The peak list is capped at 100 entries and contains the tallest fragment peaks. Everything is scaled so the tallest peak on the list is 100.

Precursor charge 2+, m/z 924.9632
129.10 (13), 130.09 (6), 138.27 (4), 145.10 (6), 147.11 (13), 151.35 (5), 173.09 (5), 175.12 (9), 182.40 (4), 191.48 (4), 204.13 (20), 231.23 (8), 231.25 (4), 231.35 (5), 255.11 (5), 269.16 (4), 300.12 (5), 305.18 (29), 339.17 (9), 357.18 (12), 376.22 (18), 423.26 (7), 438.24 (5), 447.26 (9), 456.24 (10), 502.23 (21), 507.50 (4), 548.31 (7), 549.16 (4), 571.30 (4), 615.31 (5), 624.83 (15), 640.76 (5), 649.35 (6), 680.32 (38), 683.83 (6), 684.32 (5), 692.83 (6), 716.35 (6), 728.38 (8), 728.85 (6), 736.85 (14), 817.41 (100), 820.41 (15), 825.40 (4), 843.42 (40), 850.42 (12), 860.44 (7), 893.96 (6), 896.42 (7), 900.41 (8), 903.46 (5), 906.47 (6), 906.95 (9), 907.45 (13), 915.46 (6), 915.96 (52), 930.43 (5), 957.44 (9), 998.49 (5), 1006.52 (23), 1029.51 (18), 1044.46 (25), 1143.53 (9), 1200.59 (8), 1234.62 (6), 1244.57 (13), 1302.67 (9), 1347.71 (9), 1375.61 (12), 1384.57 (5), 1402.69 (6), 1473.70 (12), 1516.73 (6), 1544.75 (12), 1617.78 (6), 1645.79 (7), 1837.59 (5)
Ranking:
1. ERTDILDSVGNTTAATGK: 0.90
Modifications: none
Elemental formula: C75H129N23O31
Precursor mass error: -5.8 ppm
Intensity explained: 45%
Cleavages seen: 13 of 17
Neutral mass: 1847.912 Da
What each peak is: 915.96 precursor-H2O++ | 843.42 b7+ | 305.18 y3+ | 1006.52 y11+ | 502.23 b4+ | 204.13 y2+ | 376.22 y4+ | 1029.51 b9+ | 820.41 y9+ | 129.10 y1-H2O+ | 147.11 y1+ | 1544.75 b15+ | 1473.70 b14+ | 1347.71 y14+ | 447.26 y5+ | 728.38 b6+ | 1200.59 b11+ | 860.44 y17++ | 1645.79 b16+ | 548.31 y6+ | 1402.69 b13+ | 130.09 y1-NH3+ | 692.83 b13-H2O++ | 145.10 int. TA-CO | 649.35 y7+ | 728.85 b14-NH3++ | 1234.62 y13+ | 615.31 b5+ | 173.09 int. TA | 825.40 b7-H2O+

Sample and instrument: In terms of species, the sample is from Maribacter sp. MAR_2009_72. Sample conditions: strain: MAR_2009_72 (DSM 29384); material: cells; medium: HaHa_100V with 0.3 g/L casamino acids; treatment: galactose; dose: 2 g/L; time: harvest at OD600 0.25. Digestion of the proteins employed trypsin. How were the spectra acquired? On Q Exactive HF, using HCD.